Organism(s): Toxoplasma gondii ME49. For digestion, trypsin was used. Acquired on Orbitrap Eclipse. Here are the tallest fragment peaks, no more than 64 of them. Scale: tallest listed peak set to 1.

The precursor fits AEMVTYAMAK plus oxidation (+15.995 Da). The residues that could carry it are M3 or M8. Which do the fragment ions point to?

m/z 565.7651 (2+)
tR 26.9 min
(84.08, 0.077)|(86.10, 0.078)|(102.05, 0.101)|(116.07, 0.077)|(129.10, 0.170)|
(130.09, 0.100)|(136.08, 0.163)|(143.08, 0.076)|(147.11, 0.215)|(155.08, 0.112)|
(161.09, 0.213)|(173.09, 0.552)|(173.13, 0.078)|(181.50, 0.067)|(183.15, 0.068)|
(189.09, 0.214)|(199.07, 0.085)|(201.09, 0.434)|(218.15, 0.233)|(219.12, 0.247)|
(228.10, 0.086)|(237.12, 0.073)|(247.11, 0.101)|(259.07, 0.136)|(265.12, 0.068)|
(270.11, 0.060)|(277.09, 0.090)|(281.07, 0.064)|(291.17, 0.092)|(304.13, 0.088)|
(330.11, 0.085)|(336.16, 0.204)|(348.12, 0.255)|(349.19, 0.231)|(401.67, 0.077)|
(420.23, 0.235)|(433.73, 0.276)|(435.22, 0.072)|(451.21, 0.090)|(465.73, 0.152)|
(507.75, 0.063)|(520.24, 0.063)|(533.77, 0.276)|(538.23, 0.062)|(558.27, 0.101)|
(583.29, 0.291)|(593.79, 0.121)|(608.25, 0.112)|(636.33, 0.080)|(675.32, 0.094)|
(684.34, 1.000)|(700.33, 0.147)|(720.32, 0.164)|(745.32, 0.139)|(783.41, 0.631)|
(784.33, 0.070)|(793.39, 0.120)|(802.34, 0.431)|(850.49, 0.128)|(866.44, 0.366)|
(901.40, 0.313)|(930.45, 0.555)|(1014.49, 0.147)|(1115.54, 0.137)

Modified at M3: AEM[Oxidation]VTYAMAK. For y(5) at 583.29, y(6) at 684.34 and y(7) at 783.41, M3 gives a match and placement on M8 gives none.

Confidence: 0.99
Assignments: 84.08 (imm. K-NH3), 102.05 (imm. E), 129.10 (y(1)-H2O), 130.09 (y(1)-NH3), 136.08 (imm. Y), 147.11 (y(1)), 173.09 (a(2)), 201.09 (b(2)), 218.15 (y(2)), 219.12 (M[Oxidation]V-CO internal), 237.12 (TY-CO internal), 247.11 (M[Oxidation]V internal), 259.07 (EM[Oxidation]-H2O internal), 265.12 (TY internal), 277.09 (EM[Oxidation] internal), 330.11 (b(3)-H2O), 336.16 (TYA internal), 348.12 (b(3)), 349.19 (y(3)), 420.23 (y(4)), 433.73 (y(8)-CH4SO^2), 435.22 (VTYA internal), 465.73 (y(8)^2), 533.77 (precursor-CH4SO^2), 583.29 (y(5)), 684.34 (y(6)), 783.41 (y(7)), 866.44 (y(8)-CH4SO), 930.45 (y(8))
Probably mixed in: TSGTYATIVGHSDDGSK (3+), giving 189.09 (b(2)), 291.17 (y(3)), 608.25 (y(6)), 802.34 (y(8)), 901.40 (y(9)), 1014.49 (y(10)), 1115.54 (y(11))